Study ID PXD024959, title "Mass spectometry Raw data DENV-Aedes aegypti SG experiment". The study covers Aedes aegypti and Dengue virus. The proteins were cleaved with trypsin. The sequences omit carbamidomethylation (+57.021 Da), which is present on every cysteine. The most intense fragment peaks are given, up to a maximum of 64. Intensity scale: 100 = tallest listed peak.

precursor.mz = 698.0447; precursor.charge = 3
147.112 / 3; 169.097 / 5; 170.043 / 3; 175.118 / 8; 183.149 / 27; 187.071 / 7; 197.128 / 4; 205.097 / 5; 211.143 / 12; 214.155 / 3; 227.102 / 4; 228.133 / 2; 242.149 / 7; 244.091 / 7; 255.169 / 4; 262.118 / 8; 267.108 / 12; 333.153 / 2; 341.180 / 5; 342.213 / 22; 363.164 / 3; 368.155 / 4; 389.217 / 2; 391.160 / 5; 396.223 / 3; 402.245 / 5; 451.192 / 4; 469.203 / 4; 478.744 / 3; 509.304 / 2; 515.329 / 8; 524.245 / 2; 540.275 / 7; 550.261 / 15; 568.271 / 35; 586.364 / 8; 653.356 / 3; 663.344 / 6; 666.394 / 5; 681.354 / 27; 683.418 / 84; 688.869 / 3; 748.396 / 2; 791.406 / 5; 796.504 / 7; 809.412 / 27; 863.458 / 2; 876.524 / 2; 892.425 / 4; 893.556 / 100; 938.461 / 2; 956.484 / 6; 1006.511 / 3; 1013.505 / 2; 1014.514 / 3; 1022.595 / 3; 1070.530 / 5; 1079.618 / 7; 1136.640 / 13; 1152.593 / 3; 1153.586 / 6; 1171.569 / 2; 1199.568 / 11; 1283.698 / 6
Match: HETTVIQFGGEPLPAINIR (0.99)
Elemental formula: C94H150N26O28; Monoisotopic mass: 2091.1113 Da; Matched intensity: 93%; Backbone bonds with an ion: 16 of 18; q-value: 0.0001; Stretches of unproven order: H1-E2, N17-I18
Labelled peaks: 893.556 -> y8, 683.418 -> y6, 568.271 -> b5, 183.149 -> internal-PL-CO, 681.354 -> b6, 809.412 -> b7, 342.213 -> y6++, 550.261 -> b5-H2O, 1136.640 -> y11, 211.143 -> internal-PL, 267.108 -> b2, 1199.568 -> b11, 175.118 -> y1, 262.118 -> internal-FGG, 515.329 -> y4, 586.364 -> y5, 242.149 -> internal-IQ, 1079.618 -> y10, 540.275 -> a5, 187.071 -> internal-GE, 796.504 -> y7, 244.091 -> internal-GGE, 663.344 -> b6-H2O, 956.484 -> b8, 1283.698 -> y12, 791.406 -> b7-H2O, 205.097 -> internal-FG, 402.245 -> y3, 391.160 -> internal-FGGE, 666.394 -> y6-NH3, 1070.530 -> b10, 169.097 -> internal-PA, 341.180 -> b6++, 451.192 -> b4-H2O, 469.203 -> b4, 368.155 -> b3, 227.102 -> internal-EP, 653.356 -> a6, 214.155 -> internal-IQ-CO, 478.744 -> b8++, 396.223 -> internal-PAIN, 1022.595 -> y9, 1014.514 -> b9 isotope, 1013.505 -> b9, 389.217 -> internal-IQF, 1171.569 -> a11, 876.524 -> y8-NH3, 333.153 -> internal-QFG, 509.304 -> internal-PAINI, 228.133 -> internal-IN